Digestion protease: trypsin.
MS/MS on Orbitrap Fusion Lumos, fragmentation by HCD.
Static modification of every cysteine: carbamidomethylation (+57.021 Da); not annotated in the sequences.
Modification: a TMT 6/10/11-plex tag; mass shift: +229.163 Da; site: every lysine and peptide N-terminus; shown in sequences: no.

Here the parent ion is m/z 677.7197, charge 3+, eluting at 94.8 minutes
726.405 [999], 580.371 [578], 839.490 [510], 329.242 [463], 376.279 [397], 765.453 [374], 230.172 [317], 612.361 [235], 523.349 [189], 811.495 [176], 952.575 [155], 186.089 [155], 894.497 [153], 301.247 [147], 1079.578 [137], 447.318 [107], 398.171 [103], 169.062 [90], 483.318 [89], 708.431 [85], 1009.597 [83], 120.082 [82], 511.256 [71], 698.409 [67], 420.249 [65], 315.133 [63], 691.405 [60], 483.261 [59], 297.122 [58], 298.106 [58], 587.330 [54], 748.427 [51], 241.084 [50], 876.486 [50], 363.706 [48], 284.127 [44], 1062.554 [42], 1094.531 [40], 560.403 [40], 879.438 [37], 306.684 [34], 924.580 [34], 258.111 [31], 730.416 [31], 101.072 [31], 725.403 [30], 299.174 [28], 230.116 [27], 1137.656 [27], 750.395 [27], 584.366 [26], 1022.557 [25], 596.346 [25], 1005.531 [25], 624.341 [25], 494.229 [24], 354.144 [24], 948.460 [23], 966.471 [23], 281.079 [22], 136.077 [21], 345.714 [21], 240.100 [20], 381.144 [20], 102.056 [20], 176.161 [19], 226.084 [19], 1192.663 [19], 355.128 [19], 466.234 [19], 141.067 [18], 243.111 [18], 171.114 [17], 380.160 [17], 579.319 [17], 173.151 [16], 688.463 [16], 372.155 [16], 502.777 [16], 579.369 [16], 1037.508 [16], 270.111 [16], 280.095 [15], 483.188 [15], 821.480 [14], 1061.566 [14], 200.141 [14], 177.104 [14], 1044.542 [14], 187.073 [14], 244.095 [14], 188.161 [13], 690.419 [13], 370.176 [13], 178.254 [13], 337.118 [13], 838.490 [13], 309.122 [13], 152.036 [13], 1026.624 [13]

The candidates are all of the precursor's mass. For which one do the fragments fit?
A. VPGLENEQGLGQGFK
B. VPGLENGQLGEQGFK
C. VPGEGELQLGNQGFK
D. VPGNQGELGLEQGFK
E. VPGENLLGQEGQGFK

Answer E: VPGENLLGQEGQGFK. Count the b and y ions that match: 9 for A, 10 for B, 7 for C, 7 for D and 17 for E.

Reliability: 0.99
Annotation: 726.405: b5, 580.371: y3, 839.490: b6, 329.242: b1, 376.279: y1, 765.453: y5, 230.172: intact tag, 612.361: b4, 523.349: y2, 811.495: a6, 952.575: b7, 186.089: GQ internal, 894.497: y6, 301.247: a1, 1079.578: y8, 398.171: PGEN internal, 169.062: GE-H2O internal, 483.318: b3, 708.431: y4, 1009.597: b8, 120.082: immonium F, 511.256: PGENL internal, 698.409: a5, 315.133: GQE internal, 691.405: y4-NH3, 297.122: GQE-H2O internal, 748.427: y5-NH3, 876.486: y6-H2O, 284.127: PGE internal, 1062.554: y8-NH3, 924.580: a7, 258.111: QE internal, 101.072: immonium Q, 299.174: LGQ internal, 230.116: QE-CO internal, 1137.656: b9, 584.366: a4, 1022.557: y7, 1005.531: y7-NH3, 624.341: PGENLL internal, 240.100: QE-H2O internal, 102.056: immonium E, 226.084: EN-H2O internal, 1192.663: y9, 243.111: GQG internal, 171.114: LG internal, 372.155: GQEG internal, 502.777: y7-H2O++, 821.480: b6-H2O, 1061.566: y8-H2O, 187.073: GE internal, 244.095: EN internal, 690.419: y4-H2O
Further peaks fit a co-eluting peptide: IEDYESAGFTQIAK (3+), giving 447.318: y2, 560.403: y3, 587.330: b3, 688.463: y4, 750.395: b4, 879.438: b5, 966.471: b6, 1037.508: b7, 1094.531: b8